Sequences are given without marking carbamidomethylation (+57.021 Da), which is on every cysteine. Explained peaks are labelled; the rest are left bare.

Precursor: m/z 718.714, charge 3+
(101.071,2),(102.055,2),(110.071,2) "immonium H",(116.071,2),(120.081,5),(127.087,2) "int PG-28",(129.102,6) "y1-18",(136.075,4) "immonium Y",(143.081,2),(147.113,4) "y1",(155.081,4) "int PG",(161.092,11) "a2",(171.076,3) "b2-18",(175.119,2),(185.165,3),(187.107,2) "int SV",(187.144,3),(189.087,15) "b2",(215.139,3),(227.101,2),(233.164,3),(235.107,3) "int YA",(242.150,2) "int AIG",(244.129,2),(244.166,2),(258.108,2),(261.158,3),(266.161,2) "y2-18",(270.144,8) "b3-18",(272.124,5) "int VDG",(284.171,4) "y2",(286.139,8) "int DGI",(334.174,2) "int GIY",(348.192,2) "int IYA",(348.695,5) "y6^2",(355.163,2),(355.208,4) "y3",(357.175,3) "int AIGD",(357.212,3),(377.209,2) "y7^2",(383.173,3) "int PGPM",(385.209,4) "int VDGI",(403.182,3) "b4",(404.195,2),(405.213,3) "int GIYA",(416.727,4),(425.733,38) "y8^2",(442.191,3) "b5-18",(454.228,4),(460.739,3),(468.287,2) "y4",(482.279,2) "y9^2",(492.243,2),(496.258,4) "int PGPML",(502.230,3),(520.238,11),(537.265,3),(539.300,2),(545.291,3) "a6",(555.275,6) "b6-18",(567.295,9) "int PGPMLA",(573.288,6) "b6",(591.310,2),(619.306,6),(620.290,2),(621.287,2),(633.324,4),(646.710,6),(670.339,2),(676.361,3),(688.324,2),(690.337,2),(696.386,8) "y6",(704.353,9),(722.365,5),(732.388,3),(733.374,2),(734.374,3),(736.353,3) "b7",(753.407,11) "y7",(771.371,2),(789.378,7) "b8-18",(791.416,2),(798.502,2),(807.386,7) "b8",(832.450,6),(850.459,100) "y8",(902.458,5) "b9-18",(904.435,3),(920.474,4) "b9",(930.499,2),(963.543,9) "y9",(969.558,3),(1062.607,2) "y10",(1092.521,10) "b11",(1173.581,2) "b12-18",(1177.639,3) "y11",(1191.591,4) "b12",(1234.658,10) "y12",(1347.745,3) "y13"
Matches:
1. TSVDGIYAIGDVIPGPMLAHK	near certain
Mods: none
Chemical formula: C97H156N24O29S
Share of listed intensity explained: 72%
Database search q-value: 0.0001
Protein: Dihydrolipoyl dehydrogenase (AXG93_2015s1160, A0A176W2X0)
Taxon: Marchantia polymorpha
Neutral mass: 2153.120 Da
Stretches of unproven order: T1-S2, V3-D4, G5-I6, P16-M17

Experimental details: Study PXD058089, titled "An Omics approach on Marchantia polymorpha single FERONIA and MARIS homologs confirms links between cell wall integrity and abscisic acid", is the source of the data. Origin (species): Marchantia polymorpha. Experimental condition: run type: fraction series; material: thallus with rhizoids; pooled conditions: Tak-1, Tak-2, Mpfer-1, Mpmri-1; extract: strong cation exchange fractionation; fraction: SCX fraction 7. Enzyme used for proteolysis: trypsin. The spectra come from Q Exactive Plus, and fragmentation was by HCD.